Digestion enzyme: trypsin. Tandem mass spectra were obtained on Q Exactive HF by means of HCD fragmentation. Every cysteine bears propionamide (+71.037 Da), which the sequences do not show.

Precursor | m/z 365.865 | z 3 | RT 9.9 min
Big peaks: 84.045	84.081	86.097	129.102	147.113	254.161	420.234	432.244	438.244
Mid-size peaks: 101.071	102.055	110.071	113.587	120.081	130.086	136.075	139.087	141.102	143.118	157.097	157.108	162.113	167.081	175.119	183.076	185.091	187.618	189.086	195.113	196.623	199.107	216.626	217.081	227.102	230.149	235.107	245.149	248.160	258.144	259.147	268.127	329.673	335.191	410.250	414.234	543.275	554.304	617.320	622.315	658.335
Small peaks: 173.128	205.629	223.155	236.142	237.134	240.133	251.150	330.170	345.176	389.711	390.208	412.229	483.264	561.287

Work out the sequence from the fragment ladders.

Precursor m/z 365.865 at 3+ works out to 1094.573 Da neutral mass.

y series | from C-terminus | start H2O + H+ (19.018):
y1 147.113: +128.095 = K
y2 248.160: +101.047 = T
y3 335.191: +87.031 = S
y4 432.244: +97.053 = P
y5 561.287: +129.043 = E
y6 658.335: +97.048 = P
Intact peptide (MH+) less the final y ion: 437.25 = a gap that this step does not resolve

b ladder (N-terminus first), start = proton (1.007):
b2 254.161: +253.154 = possibly P + R
b4 438.244: +184.083 = possibly P + S

Together the steps give [253.154][184.083]PEPSTK, with each open stretch written as its mass.

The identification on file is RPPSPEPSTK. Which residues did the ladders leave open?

RP weighs 253.154, for the gap of 253.154.
PS weighs 184.085, for the gap of 184.083.
The whole peptide comes to 1094.572 Da, against 1094.573 measured.

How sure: 99%
Ion assignments: 438.24 -> b4; 254.16 -> b2; 432.24 -> y4; 420.23 -> b4-H2O; 129.10 -> y1-H2O; 147.11 -> y1; 84.08 -> immonium K-NH3; 84.05 -> immonium E-H2O; 410.25 -> a4; 227.10 -> internal PE; 248.16 -> y2; 335.19 -> y3; 216.63 -> y4++; 130.09 -> y1-NH3; 199.11 -> internal PE-CO; 543.28 -> y5-H2O; 658.34 -> y6; 329.67 -> y6++; 414.23 -> y4-H2O; 102.06 -> immonium E; 185.09 -> internal PS; 189.09 -> internal ST; 230.15 -> y2-H2O; 259.15 -> b5-H2O++; 157.10 -> internal PS-CO; 167.08 -> internal PS-H2O; 195.11 -> internal PP; 237.13 -> b2-NH3; 561.29 -> y5